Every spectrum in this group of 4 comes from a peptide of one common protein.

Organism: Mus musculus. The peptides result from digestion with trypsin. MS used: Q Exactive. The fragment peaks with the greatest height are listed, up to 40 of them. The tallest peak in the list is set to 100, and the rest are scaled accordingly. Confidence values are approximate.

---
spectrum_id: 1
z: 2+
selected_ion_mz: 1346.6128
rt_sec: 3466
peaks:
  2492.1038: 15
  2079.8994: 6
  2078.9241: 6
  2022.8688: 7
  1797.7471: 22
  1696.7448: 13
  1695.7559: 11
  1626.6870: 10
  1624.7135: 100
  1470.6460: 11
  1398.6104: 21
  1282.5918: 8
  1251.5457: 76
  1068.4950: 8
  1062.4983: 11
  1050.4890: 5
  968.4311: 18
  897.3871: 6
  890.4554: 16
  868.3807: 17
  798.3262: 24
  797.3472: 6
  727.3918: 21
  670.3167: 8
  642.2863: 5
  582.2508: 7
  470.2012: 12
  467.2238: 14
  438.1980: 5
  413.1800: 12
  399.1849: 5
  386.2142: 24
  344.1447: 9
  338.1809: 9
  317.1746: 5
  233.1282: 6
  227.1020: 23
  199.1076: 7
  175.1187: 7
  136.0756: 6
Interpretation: LSPEWGPTEAPEFPGEAVSEDEYR
Probability: 99%
Interpreted peaks: {"136.08": "Imm-Y", "175.12": "y1", "199.11": "int. PT", "227.10": "int. PE", "338.18": "y2", "399.18": "int. PTEA", "413.18": "int. PEW", "467.22": "y3", "470.20": "int. PEWG", "582.25": "y4", "670.32": "b6", "798.33": "y6", "897.39": "y7", "968.43": "y8", "1050.49": "b10-H2O", "1068.50": "b10", "1251.55": "y11", "1398.61": "y12", "1624.71": "y14", "1695.76": "y15", "1696.74": "y15 iso1", "2022.87": "y18", "2079.90": "y19", "2492.10": "y22"}
Probable co-eluting peptide: VEDYEPYPDDGMGYGDYPMLPNR (2+, m/z 1347.05): b3 344.14, y3 386.21, y6 727.39, y7 890.46, y9 1062.50, y11 1282.59, y13 1470.65, y16 1797.75

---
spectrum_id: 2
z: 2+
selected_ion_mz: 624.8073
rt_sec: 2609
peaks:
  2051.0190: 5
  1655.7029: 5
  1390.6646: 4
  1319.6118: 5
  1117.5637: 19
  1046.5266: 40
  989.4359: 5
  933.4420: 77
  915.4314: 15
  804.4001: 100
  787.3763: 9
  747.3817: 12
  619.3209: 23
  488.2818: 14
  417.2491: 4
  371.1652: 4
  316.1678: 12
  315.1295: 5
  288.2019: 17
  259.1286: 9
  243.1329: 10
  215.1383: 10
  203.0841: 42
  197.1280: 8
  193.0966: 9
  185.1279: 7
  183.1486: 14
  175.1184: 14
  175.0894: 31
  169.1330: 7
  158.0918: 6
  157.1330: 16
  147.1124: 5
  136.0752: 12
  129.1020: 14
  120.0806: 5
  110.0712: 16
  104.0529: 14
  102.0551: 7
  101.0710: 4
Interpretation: MALEGQMAELR
Probability: 99%
Interpreted peaks: {"101.07": "Imm-Q", "102.06": "Imm-E", "104.05": "Imm-M", "157.13": "int. AL-CO", "158.09": "y1-NH3", "175.09": "a2", "175.12": "y1", "185.13": "int. AL", "203.08": "b2", "215.14": "int. LE-CO", "243.13": "int. LE", "288.20": "y2", "315.13": "int. EGQ", "316.17": "b3", "488.28": "y4", "619.32": "y5", "747.38": "y6", "787.38": "y7-NH3", "804.40": "y7", "915.43": "y8-H2O", "933.44": "y8", "1046.53": "y9", "1117.56": "y10"}

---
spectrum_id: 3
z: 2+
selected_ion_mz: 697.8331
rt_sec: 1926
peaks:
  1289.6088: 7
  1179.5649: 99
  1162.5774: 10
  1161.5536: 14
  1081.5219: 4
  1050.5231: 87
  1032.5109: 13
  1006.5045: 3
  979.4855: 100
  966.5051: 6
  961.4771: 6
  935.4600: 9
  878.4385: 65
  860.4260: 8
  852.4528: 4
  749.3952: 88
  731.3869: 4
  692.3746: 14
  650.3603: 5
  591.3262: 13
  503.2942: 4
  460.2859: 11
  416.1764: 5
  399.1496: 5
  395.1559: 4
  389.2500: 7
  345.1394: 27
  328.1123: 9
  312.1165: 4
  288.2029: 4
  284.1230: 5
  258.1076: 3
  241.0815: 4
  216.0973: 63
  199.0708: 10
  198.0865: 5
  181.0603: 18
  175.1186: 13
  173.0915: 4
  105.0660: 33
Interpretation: SQEATEGTMATLR
Probability: 99%
Interpreted peaks: {"173.09": "int. AT", "175.12": "y1", "198.09": "b2-H2O", "199.07": "b2-NH3", "216.10": "b2", "258.11": "int. QE", "288.20": "y2", "328.11": "b3-NH3", "345.14": "b3", "389.25": "y3", "399.15": "b4-NH3", "416.18": "b4", "460.29": "y4", "591.33": "y5", "692.37": "y6", "731.39": "y7-H2O", "749.40": "y7", "860.43": "y8-H2O", "878.44": "y8", "961.48": "y9-H2O", "979.49": "y9", "1032.51": "y10-H2O", "1050.52": "y10", "1161.55": "y11-H2O", "1179.56": "y11", "1289.61": "y12-H2O"}

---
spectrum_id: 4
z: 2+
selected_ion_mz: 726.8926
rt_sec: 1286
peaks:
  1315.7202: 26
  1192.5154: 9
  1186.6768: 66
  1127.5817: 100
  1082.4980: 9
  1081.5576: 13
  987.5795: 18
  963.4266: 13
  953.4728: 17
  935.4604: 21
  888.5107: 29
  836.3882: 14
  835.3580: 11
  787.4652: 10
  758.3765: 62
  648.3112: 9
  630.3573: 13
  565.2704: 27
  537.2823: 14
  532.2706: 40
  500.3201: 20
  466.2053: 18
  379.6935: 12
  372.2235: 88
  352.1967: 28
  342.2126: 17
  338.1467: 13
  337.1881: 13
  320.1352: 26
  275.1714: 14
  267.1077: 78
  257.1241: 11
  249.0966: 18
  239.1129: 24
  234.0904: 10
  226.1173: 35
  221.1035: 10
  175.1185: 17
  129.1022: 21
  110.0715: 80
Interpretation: HEAQVTTSVKPQK
Probability: 99%
Interpreted peaks: {"110.07": "Imm-H", "129.10": "y1-H2O", "226.12": "int. PQ", "239.11": "a2", "249.10": "b2-H2O", "267.11": "b2", "275.17": "y2", "320.14": "b3-H2O", "338.15": "b3", "372.22": "y3", "466.21": "b4", "500.32": "y4", "532.27": "b10-H2O(2+)", "565.27": "b5", "648.31": "b6-H2O", "787.47": "y7", "836.39": "b8-H2O", "888.51": "y8", "935.46": "b9-H2O", "953.47": "b9", "987.58": "y9", "1081.56": "b10", "1186.68": "y11", "1315.72": "y12"}

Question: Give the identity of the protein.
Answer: Obscurin (Obscn, A2AAJ9).